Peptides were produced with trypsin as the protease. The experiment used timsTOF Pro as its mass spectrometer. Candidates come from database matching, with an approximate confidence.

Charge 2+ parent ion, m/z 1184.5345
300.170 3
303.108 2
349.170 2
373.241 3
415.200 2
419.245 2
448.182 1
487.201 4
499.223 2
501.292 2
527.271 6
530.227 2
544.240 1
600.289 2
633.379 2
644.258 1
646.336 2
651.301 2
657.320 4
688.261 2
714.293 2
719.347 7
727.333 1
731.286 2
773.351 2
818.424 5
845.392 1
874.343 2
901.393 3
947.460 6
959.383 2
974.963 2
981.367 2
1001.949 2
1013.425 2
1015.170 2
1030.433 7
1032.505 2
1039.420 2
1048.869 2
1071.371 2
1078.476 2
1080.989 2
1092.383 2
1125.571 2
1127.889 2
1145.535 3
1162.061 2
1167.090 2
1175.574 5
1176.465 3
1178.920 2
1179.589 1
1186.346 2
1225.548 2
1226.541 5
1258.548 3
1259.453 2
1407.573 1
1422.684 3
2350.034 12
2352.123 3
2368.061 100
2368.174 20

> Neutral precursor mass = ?
2367.054 Da, i.e. (m/z − 1.00728) × 2.

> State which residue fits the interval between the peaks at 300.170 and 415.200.
gap=115.030; residue=aspartate (D); residue mass=115.027

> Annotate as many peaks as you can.
y3 419.245 | y6 719.347 | y7 818.424 | y8 947.460 | y10 1225.548 | b2 300.170 | b3 415.200 | b5 657.320 | b7 901.393 | b8 1030.433 | b10 1258.548 | parent 2368.061

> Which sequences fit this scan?
LWDIEDEEIDYEVNDALMR
Assignment confidence: confident, 98%

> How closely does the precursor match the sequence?
Since the calculated m/z is 1184.5361, the error works out to -1.4 ppm.